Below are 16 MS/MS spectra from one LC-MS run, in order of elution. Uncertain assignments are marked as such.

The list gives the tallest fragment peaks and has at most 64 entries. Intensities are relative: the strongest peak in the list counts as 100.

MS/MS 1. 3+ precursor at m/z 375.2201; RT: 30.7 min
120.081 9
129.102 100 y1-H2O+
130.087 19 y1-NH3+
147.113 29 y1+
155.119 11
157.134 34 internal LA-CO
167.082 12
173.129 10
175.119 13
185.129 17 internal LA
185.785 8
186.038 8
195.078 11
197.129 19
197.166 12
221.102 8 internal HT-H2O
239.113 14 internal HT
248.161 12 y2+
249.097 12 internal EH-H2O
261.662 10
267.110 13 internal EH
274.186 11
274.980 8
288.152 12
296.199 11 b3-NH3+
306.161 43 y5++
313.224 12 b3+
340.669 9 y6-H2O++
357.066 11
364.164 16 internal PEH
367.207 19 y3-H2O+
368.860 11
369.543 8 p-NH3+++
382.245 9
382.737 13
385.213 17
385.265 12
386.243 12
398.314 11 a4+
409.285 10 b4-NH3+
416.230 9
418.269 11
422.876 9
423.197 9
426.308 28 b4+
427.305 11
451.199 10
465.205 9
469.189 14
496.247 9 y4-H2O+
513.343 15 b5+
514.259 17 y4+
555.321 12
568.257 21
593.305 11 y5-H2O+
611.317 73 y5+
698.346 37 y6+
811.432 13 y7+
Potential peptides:
- KLALSPEHTK (confidence 0.99)

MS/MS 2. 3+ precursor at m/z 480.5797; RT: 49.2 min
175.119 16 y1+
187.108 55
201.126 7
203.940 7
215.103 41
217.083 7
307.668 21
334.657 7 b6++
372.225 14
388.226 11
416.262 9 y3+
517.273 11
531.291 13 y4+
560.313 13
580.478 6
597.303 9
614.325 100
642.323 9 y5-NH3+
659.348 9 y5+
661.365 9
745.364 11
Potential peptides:
- SQVHSELQDLQR (confidence 0.90)

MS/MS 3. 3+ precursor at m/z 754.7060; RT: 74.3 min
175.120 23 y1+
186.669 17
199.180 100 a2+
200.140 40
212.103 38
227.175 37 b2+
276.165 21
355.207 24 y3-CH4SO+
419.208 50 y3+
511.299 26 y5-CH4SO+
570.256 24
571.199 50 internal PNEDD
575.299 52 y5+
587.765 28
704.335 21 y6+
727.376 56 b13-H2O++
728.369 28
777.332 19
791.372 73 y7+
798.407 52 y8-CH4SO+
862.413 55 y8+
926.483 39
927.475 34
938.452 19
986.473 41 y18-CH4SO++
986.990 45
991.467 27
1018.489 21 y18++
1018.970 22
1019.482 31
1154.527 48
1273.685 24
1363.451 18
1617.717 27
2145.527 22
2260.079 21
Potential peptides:
- ILPNEDDKFTVQASEGVPM(+15.99)R (confidence 0.90)

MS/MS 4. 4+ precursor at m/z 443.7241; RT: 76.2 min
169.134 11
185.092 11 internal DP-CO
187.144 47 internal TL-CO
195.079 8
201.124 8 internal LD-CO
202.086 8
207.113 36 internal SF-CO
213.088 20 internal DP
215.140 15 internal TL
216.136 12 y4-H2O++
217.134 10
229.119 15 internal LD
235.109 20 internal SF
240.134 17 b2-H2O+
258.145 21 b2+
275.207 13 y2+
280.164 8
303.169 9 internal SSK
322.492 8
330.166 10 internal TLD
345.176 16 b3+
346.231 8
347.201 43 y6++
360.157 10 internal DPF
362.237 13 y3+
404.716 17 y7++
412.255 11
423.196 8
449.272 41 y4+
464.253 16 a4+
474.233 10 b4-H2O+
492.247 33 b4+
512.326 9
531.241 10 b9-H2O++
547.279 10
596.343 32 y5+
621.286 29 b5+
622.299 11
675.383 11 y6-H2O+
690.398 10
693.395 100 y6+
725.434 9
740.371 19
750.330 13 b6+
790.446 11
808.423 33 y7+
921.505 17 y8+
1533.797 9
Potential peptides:
- KESFEETLDPFSSKK (confidence 0.99)

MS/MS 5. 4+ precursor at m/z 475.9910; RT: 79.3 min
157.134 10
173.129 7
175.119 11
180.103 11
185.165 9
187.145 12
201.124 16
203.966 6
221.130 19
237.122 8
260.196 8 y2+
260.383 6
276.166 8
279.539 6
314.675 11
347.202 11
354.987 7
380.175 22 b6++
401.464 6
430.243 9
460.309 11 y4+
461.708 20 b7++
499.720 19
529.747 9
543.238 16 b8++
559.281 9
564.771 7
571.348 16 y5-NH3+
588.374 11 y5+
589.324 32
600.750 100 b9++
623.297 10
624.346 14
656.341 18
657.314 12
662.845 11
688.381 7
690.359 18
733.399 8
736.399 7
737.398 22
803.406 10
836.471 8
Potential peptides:
- SDRREDYYDIQLSIK (confidence 0.99)

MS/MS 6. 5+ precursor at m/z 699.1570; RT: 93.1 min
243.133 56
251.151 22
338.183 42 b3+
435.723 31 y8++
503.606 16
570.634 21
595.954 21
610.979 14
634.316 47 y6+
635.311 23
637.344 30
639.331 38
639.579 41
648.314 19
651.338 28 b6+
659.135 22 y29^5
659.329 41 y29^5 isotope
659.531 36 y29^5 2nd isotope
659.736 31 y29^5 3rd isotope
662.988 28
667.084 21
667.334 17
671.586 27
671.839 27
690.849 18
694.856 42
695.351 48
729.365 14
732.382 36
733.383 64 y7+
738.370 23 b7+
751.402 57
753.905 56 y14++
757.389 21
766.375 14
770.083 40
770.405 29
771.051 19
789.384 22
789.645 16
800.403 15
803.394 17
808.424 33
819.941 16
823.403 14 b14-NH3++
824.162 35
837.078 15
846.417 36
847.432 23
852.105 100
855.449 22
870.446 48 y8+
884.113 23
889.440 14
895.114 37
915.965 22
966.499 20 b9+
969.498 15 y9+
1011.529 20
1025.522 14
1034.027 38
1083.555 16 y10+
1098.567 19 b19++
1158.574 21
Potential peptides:
- SLHLEASLDKELYYHGEPLNVNVHVTNNSAK (confidence 0.90)

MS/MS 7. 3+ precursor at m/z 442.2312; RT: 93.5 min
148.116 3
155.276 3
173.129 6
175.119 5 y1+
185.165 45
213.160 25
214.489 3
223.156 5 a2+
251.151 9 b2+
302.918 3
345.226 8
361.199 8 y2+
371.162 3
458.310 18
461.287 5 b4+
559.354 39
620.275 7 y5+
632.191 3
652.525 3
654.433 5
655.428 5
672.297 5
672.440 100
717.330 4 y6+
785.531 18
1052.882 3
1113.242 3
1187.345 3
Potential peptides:
- HIPLFPGSDWR (confidence 0.90)
Likely interfering peptide: VLLTLGIR (2+, m/z 442.80): b2+ 213.160, y3+ 345.226, y4+ 458.310, y5+ 559.354, y6+ 672.440

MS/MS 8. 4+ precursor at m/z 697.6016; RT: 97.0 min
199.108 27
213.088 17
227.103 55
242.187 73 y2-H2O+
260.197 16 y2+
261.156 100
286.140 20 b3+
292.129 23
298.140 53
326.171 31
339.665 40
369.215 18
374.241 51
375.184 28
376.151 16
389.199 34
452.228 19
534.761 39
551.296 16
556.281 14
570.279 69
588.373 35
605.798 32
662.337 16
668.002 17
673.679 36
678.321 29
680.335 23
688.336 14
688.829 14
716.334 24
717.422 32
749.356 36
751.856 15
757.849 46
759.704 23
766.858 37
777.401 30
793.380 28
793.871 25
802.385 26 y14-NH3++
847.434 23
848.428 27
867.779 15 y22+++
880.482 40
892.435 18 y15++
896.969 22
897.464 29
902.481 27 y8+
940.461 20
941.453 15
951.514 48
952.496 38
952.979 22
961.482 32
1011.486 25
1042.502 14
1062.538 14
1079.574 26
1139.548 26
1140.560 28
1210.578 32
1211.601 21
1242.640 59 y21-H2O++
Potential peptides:
- GEVLIHQVQYQEMDSKADDLDLLK (confidence 0.60)
- another sequence or form (confidence 0.40)
Likely interfering peptide: APEVSQHVYQAYETILKN (3+, m/z 697.36): y2+ 261.156, b3+ 298.140, y3+ 374.241, y5+ 588.373, b7+ 749.356, b8+ 848.428, y7+ 880.482, y8+ 951.514, b9+ 1011.486, y9+ 1079.574, b10+ 1139.548

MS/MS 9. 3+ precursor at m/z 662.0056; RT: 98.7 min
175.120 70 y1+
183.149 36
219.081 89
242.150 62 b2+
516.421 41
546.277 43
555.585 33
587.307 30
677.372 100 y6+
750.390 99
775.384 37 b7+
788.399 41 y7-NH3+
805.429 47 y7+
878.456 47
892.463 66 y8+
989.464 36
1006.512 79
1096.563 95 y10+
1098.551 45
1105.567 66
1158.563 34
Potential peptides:
- LQQGYNAIGFSQGGQFLR (confidence 0.90)

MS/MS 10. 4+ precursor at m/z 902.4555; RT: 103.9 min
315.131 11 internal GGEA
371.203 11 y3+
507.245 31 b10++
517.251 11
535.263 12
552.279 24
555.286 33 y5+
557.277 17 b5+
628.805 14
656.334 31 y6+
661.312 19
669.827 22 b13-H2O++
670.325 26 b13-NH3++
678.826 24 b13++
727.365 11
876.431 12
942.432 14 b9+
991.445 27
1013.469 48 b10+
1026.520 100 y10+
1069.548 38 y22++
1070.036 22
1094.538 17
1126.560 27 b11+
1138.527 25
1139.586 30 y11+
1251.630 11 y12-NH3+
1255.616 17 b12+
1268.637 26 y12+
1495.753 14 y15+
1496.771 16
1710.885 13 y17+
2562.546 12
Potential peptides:
- ANQSRPNSSALETLGGEALTNGGLELPSSVTPSHSK (confidence 0.90)

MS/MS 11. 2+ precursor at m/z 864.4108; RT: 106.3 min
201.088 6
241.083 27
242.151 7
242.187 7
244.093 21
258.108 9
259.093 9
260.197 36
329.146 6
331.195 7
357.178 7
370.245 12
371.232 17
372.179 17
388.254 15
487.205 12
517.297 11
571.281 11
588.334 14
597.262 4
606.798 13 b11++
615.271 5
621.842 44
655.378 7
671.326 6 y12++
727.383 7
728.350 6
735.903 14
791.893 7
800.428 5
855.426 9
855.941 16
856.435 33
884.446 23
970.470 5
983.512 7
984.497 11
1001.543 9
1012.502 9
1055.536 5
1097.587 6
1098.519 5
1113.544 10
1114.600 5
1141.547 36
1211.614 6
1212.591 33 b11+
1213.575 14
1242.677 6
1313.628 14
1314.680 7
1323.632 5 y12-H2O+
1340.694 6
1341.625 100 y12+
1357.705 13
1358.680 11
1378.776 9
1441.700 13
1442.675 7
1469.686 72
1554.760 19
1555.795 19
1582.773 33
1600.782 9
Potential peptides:
- WLSENIAHFGGDPER (confidence 0.45)
- another sequence or form (confidence 0.55)

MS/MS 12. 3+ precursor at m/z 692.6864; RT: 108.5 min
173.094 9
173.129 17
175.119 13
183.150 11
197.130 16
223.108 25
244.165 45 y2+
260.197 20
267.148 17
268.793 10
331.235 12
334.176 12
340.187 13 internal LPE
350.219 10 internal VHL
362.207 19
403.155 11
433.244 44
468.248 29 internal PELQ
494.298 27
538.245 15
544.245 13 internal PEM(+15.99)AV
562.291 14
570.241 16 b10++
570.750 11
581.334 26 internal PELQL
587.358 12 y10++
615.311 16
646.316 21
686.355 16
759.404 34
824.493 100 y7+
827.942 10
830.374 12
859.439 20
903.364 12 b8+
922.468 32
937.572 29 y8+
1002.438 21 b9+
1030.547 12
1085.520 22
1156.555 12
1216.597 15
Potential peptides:
- M(+15.99)PEM(+15.99)AVPDVHLPELQLPK (confidence 0.90)

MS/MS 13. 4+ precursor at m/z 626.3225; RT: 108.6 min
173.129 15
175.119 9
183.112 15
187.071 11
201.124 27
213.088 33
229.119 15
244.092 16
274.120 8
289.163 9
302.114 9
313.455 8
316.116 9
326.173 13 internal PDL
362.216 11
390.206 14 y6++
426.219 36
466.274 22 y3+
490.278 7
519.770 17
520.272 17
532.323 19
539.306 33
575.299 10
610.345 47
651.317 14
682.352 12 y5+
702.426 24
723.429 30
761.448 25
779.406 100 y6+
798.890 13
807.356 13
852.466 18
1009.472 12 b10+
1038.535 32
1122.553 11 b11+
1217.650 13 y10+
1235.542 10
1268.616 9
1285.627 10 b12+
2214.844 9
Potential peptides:
- LGTDPTHVMGLYPDLLPTDYRK (confidence 0.90)

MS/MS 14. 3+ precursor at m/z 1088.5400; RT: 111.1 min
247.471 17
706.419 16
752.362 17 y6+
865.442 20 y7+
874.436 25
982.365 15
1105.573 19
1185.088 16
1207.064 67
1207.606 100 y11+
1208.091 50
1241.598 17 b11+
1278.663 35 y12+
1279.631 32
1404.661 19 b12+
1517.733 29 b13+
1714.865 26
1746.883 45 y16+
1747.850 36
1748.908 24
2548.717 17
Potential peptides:
- KDVDVQIDQEAYLPEEIAGGVEIYNGDRK (confidence 0.90)

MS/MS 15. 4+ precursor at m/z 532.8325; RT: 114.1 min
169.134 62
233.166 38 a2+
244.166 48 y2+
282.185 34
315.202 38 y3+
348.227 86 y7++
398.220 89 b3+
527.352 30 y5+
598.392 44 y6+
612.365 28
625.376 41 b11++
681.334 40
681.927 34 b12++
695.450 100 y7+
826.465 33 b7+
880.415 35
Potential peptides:
- IFHPAFIKPVVLAPALVAPK (confidence 0.90)

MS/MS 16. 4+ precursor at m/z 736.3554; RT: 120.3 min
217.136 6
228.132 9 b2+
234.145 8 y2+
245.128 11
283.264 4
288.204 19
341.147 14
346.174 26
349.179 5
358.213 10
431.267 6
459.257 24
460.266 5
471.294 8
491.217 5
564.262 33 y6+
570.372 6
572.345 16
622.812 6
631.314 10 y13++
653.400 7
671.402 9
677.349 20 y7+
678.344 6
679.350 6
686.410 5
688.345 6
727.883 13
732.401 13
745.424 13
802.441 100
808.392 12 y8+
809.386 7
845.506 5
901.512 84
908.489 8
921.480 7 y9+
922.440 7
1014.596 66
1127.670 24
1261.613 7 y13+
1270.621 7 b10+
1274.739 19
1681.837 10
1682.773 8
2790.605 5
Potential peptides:
- NIFSFYLNRDPEGQPGGELMLGGTDSK (confidence 0.90)
Likely interfering peptide: TPFLLVGTQIDLR (2+, m/z 736.93): y2+ 288.204, b5+ 572.345, y6+ 745.424, y7+ 802.441, y8+ 901.512, y9+ 1014.596

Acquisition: The analysed material came from Mus musculus. The sample was digested using trypsin. The mass spectrometer used was Orbitrap Exploris 480, with HCD as the fragmentation method.